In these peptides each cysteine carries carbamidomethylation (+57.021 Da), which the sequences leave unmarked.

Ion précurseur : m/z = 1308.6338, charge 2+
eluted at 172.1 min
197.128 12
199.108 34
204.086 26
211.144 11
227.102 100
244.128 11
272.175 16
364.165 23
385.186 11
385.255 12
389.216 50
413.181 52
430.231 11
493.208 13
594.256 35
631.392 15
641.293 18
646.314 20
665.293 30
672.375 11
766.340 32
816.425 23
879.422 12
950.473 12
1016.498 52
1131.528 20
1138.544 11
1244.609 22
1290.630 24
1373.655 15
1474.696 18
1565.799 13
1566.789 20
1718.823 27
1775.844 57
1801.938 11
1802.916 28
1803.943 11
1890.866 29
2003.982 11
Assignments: 389.216 is y_3 +VDR; 646.314 is y_6 +AAD; 816.425 is y_8 +AV; 1016.498 is y_10 +AE; 1131.528 is y_11 +D; 1244.609 is y_12 +I; 1373.655 is y_13 +E; 1474.696 is y_14 +T; 1718.823 is y_16 +PF; 1775.844 is y_17 +G; 1890.866 is y_18 +D; 2003.982 is y_19 +L; 879.422 is y_17-H2O 2+; 413.181 is int. PEW; 641.293 is int. PEWLD
Putative peptide: SLPEWLDGPFTEIDAEAVAADVDR (0.99)
Modified residues: none | Molecular formula: C116H174N28O41 | Share of listed intensity explained: 44% | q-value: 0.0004 | Source protein: Dynein axonemal heavy chain 7 (CHLRE_05g244250v5, A0A2K3DSC5) | Protein positions: 1063-1086 | Measured neutral mass: 2615.253 Da | Order not fixed by the main ion series: S1-W5, P9-F10, A15-E16, A17-V18, A19-D21, V22-R24

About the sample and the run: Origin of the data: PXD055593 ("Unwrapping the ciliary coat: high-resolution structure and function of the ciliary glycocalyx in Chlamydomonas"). The specimen is from Chlamydomonas reinhardtii. enzyme=trypsin. Recorded with HCD fragmentation (instrument: Q Exactive HF).